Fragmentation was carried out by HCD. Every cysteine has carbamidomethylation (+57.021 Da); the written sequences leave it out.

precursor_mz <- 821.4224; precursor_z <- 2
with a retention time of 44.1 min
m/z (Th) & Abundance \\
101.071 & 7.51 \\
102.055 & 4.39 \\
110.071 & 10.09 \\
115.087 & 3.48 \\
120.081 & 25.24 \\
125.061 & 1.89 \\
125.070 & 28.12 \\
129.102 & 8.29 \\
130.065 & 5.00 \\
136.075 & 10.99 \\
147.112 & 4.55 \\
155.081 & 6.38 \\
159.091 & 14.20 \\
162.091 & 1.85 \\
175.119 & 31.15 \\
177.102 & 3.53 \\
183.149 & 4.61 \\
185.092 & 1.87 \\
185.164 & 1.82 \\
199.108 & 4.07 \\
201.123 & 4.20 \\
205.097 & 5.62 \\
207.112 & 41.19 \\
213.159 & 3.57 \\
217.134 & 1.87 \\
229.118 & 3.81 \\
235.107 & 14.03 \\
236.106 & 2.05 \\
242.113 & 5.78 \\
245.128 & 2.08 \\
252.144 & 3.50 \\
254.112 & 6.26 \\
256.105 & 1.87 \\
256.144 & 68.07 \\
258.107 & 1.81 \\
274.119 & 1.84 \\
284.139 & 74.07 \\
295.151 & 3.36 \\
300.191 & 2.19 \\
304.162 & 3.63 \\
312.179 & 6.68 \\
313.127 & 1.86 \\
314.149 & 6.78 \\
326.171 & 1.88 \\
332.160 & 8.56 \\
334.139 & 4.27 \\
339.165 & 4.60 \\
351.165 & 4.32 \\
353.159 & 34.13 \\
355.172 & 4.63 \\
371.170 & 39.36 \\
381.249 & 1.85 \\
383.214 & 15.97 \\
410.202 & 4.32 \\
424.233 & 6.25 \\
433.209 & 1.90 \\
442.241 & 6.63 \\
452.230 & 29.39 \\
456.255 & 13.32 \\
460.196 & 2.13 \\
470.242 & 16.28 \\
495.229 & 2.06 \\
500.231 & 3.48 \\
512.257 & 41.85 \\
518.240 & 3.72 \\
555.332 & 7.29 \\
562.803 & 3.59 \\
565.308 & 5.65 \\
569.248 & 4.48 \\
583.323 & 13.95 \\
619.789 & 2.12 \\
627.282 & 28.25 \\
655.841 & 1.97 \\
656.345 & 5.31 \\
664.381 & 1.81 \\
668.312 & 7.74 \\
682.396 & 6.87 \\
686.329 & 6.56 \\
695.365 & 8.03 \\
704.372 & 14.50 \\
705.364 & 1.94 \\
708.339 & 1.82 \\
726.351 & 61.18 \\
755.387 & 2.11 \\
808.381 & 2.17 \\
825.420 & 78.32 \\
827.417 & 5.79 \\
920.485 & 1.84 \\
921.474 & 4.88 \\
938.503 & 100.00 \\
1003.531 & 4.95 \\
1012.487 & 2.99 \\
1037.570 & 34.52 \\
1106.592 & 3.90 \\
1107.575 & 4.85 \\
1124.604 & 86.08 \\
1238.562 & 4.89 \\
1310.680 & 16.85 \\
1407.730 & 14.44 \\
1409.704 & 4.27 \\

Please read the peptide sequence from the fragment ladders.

The precursor m/z of 821.4224 at charge 2+ translates to a neutral mass of 1640.830 Da.

Series: y; read from: C-terminus; start: water plus a proton (19.018):
y1 175.119: +156.101 = R
y2 312.179: +137.060 = H
y3 383.214: +71.035 = A
y4 512.257: +129.043 = E
y5 627.282: +115.025 = D
y6 726.351: +99.069 = V
y7 825.420: +99.069 = V
y8 938.503: +113.083 = L/I
y9 1037.570: +99.067 = V
y10 1124.604: +87.034 = S
y11 1310.680: +186.076 = W
y12 1407.730: +97.050 = P
MH+ exceeds the last y ion by 234.11, corresponding to possibly A + Y, or F + S, or H + P (order not shown)

Stepping through the b ions from the N-terminus, beginning from a proton (1.007):
b2 235.107: +234.100 = possibly A + Y, or F + S, or H + P (order not shown)
b3 332.160: +97.053 = P
b4 518.240: +186.080 = W

So far the sequence reads [234.100 Da]PWSVLVVDEAHR, with masses in place of the unread parts. L is written for L/I.

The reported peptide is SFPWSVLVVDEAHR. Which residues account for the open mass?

SF accounts for the 234.100 gap (calc. 234.100).
Whole peptide: calculated 1640.831 Da, measured 1640.830.

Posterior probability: 0.99
Marked peaks:
175.12: y1 +R
312.18: y2 +H
383.21: y3 +A
512.26: y4 +E
627.28: y5 +D
726.35: y6 +V
825.42: y7 +V
938.50: y8 +L
1037.57: y9 +V
1124.60: y10 +S
562.80: y10^2
1310.68: y11 +W
655.84: y11^2
1407.73: y12 +P
704.37: y12^2
235.11: b2 +SF
332.16: b3 +P
518.24: b4 +W
295.15: y2-NH3
495.23: y4-NH3
708.34: y6-H2O
920.49: y8-H2O
921.47: y8-NH3
1106.59: y10-H2O
1107.58: y10-NH3
695.37: y12-H2O^2
314.15: b3-H2O
500.23: b4-H2O
686.33: b6-H2O
207.11: a2
304.16: a3
185.16: internal-VL-CO
213.16: internal-VL
217.13: internal-FP-CO
245.13: internal-FP
256.11: internal-WS-H2O
256.14: internal-PW-CO
274.12: internal-WS
284.14: internal-PW
300.19: internal-SVL
353.16: internal-PWS-H2O
371.17: internal-PWS
470.24: internal-PWSV
583.32: internal-PWSVL
682.40: internal-PWSVLV
102.06: imm(E)
110.07: imm(H)
120.08: imm(F)
159.09: imm(W)